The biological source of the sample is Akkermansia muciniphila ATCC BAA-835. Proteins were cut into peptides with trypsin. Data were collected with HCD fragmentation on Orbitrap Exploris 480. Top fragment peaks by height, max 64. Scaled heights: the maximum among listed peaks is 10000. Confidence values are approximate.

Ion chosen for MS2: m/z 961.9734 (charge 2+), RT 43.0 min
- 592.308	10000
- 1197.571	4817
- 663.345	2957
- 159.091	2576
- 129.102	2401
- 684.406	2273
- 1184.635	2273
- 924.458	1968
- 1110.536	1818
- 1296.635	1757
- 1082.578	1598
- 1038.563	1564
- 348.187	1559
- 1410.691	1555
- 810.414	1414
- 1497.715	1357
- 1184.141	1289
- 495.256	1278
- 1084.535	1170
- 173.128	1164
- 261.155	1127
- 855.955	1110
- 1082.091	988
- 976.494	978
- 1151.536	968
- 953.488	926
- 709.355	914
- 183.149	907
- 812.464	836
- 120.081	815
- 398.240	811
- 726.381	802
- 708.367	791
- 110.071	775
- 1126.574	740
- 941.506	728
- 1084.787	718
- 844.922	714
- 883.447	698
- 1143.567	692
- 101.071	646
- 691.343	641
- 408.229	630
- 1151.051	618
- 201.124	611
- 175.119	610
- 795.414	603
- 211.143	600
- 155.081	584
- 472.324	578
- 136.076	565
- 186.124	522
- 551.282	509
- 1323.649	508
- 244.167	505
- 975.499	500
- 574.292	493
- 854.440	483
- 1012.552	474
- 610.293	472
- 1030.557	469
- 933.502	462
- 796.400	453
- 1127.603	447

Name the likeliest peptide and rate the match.
GTGPLSNVSWNFAPFSGGK
Estimated probability: 0.99

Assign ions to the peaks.
261.155 = y3 | 348.187 = y4 | 495.256 = y5 | 592.308 = y6 | 663.345 = y7 | 810.414 = y8 | 924.458 = y9 | 1110.536 = y10 | 1197.571 = y11 | 1296.635 = y12 | 1410.691 = y13 | 1497.715 = y14 | 726.381 = b8 | 129.102 = y1-H2O | 186.124 = y2-H2O | 574.292 = y6-H2O | 708.367 = b8-H2O | 709.355 = b8-NH3 | 155.081 = int(GP) | 173.128 = int(LS-CO) | 183.149 = int(PL-CO) | 201.124 = int(LS) | 211.143 = int(PL) | 120.081 = immonium F | 159.091 = immonium W

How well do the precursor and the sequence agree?
Against the calculated m/z of 961.9734, the error is 0.0 ppm.

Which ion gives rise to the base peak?
m/z 592.308 is identified as y6, representing the last 6 residues (PFSGGK), charge 1+.

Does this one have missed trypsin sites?
No, none.

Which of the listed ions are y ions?
y3, y4, y5, y6, y7, y8, y9, y10, y11, y12, y13 and y14.